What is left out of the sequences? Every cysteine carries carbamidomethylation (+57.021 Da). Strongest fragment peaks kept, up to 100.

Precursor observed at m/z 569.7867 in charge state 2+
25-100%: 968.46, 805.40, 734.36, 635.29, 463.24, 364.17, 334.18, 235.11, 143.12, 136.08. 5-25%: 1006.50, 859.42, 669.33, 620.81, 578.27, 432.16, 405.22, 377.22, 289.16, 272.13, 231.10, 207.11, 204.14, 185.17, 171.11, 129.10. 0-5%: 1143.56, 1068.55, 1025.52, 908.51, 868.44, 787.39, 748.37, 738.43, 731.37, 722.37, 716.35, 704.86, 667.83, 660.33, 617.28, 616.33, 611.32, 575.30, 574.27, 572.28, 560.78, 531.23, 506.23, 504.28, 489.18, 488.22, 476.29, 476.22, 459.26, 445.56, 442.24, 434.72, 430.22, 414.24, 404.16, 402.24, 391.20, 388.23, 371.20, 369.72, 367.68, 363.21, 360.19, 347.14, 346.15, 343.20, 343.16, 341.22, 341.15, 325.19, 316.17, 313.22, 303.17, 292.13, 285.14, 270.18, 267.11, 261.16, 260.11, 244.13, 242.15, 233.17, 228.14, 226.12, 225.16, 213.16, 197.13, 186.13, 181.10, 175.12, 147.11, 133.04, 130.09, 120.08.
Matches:
1. GIYAVGDVCGK | 99%
Precursor mass error: +8.8 ppm; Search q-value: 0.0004; Observed mass: 1137.559 Da; Order not fixed by the main ion series: G1-I2
Annotated peaks: 129.10 (y1-H2O); 130.09 (y1-NH3); 133.04 (C(cam) immonium); 136.08 (Y immonium); 143.12 (a2); 147.11 (y1); 171.11 (b2); 186.13 (y2-H2O); 204.14 (y2); 207.11 (int(YA-CO)); 228.14 (int(AVG)); 235.11 (int(YA)); 260.11 (int(VC)); 272.13 (int(VGD)); 316.17 (b3-H2O); 334.18 (b3); 347.14 (y3-NH3); 364.17 (y3); 367.68 (y7++); 371.20 (int(VGDV)); 377.22 (a4); 391.20 (int(YAVG)); 405.22 (b4); 432.16 (int(GDVC)); 463.24 (y4); 476.22 (y9-NH3++); 476.29 (a5); 504.28 (b5); 560.78 (precursor-H2O++); 578.27 (y5); 617.28 (y6-H2O); 635.29 (y6); 716.35 (y7-H2O); 734.36 (y7); 787.39 (y8-H2O); 805.40 (y8); 968.46 (y9)
Likely co-fragmented peptide: VLSAPPHFHFGQTNR/3 at m/z 569.97, with 175.12 (y1); 213.16 (b2); 575.30 (y5); 722.37 (y6); 859.42 (y7); 1006.50 (y8); 1143.56 (y9)

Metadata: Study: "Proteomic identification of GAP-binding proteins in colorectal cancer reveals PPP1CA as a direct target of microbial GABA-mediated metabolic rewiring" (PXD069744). This sample is of Homo sapiens origin. Peptides were generated by digestion with trypsin. MS instrument: Orbitrap Fusion Lumos | fragmentation: HCD.